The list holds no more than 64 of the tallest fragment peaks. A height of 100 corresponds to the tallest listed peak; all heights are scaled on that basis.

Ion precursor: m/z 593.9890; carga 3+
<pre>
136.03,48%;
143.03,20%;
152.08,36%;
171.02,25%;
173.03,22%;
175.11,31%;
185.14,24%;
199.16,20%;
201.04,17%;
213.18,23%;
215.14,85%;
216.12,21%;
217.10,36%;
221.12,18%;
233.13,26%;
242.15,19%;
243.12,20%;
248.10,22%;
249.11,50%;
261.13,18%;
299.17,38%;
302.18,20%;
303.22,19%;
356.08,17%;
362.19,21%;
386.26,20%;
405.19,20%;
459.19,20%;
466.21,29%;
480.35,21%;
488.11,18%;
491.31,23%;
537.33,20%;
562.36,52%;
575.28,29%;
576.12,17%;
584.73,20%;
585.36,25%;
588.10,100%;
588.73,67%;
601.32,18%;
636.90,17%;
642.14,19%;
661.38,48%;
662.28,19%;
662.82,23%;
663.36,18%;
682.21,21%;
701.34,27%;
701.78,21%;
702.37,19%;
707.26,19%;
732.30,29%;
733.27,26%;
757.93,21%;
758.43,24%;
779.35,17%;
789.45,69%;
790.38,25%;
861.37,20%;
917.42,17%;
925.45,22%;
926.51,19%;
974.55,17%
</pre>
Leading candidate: QHLEIELKQVMQQR 0.99
PTMs: none; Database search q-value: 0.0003; Protein: Desmoplakin (DSP, P15924); Protein's organism: Homo sapiens
Assigned peaks: 152.08: y_2²⁺ | 175.11: y_1 | 248.10: b_2-H2O | 249.11: b_2-NH3 | 362.19: b_3-NH3 | 459.19: y_7²⁺ | 491.31: b_4-NH3 | 562.36: y_4 | 588.10: parent-H2O³⁺ | 636.90: y_10²⁺ | 661.38: y_5 | 662.28: y_5 isotope | 701.34: y_11²⁺ | 757.93: y_12²⁺ | 789.45: y_6 | 790.38: y_6 isotope | 917.42: y_7

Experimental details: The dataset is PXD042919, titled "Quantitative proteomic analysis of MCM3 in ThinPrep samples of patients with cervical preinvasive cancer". This sample is of Homo sapiens origin. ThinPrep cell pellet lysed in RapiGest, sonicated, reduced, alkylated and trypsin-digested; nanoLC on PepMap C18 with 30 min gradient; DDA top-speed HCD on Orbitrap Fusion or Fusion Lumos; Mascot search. Sample details: material: cervical cytology cells (ThinPrep liquid-based sample); method: Orbitrap Fusion Lumos, DDA. Protease for the digest: trypsin. Low-resolution MS/MS; allow 0.5 m/z on fragment masses.